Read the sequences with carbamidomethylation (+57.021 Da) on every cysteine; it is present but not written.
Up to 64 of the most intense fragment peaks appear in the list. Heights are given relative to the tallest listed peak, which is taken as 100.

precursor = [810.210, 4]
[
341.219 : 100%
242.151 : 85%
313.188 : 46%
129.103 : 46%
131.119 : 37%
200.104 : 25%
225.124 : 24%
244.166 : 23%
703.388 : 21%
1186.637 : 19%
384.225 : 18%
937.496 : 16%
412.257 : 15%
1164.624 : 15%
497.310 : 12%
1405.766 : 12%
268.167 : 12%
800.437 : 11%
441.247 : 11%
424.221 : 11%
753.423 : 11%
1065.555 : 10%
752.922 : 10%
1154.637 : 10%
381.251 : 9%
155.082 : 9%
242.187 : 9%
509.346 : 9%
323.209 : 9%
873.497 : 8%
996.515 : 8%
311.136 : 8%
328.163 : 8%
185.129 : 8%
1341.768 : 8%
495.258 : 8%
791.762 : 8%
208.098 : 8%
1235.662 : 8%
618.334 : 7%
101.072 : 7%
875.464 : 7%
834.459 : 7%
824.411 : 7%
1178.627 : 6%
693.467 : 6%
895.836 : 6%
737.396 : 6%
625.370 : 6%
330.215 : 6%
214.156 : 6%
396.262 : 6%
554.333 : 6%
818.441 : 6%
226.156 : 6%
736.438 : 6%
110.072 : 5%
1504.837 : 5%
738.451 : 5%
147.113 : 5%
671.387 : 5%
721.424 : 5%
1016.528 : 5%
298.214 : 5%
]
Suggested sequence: IQAQLALKPGLIGNANMVGLANLHAM[Oxidation]GIAPPK [99%]
Modifications: oxidation on M26
Formula: C144H245N41O39S2
Theoretical neutral mass: 3236.7890 Da
Share of listed intensity explained: 83%
Source protein: U4/U6 small nuclear ribonucleoprotein Prp3 (PRPF3, O43395)
Location: 213-244
Precursor neutral mass: 3236.811 Da
Order not shown by the fragments: I1-Q2, P9-I12, G13-A15, G19-L20, N22-L23, A25-I28
Labelled peaks:
[
341.219 : 100% y3
242.151 : 85% b2
313.188 : 46% b3
129.103 : 46% y1-H2O
131.119 : 37% none
200.104 : 25% internal-QA
225.124 : 24% b2-NH3
244.166 : 23% y2
703.388 : 21% y14++
1186.637 : 19% y24++
384.225 : 18% internal-AQLA
937.496 : 16% y9
412.257 : 15% y4
1164.624 : 15% y11
497.310 : 12% none
1405.766 : 12% y14
268.167 : 12% internal-PGL
800.437 : 11% y8
441.247 : 11% b4
424.221 : 11% b4-NH3
753.423 : 11% y15++ isotope
1065.555 : 10% none
752.922 : 10% y15++
1154.637 : 10% y24-CH4SO++
381.251 : 9% internal-PGLI
155.082 : 9% internal-PG
242.187 : 9% internal-LK
509.346 : 9% none
323.209 : 9% y3-H2O
873.497 : 8% y9-CH4SO
996.515 : 8% y20++
311.136 : 8% none
328.163 : 8% internal-QAQ
185.129 : 8% internal-LA
1341.768 : 8% y14-CH4SO
495.258 : 8% none
791.762 : 8% none
208.098 : 8% none
1235.662 : 8% y12
618.334 : 7% y12++
101.072 : 7% imm. Q
875.464 : 7% y17++
834.459 : 7% none
824.411 : 7% none
1178.627 : 6% none
693.467 : 6% none
895.836 : 6% none
737.396 : 6% none
625.370 : 6% b6
330.215 : 6% none
214.156 : 6% a2
396.262 : 6% internal-LKPG
554.333 : 6% b5
818.441 : 6% y16++
226.156 : 6% y2-H2O
736.438 : 6% b15-NH3++
110.072 : 5% imm. H
1504.837 : 5% y15
738.451 : 5% b7
147.113 : 5% y1
671.387 : 5% y14-CH4SO++
721.424 : 5% b7-NH3
1016.528 : 5% none
298.214 : 5% internal-LAL
]

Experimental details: The sample analysed here came from Homo sapiens. Recorded for this sample: strain: HEK293; material: cells; fraction: 14. Protease for the digest: trypsin. MS/MS fragmentation: HCD.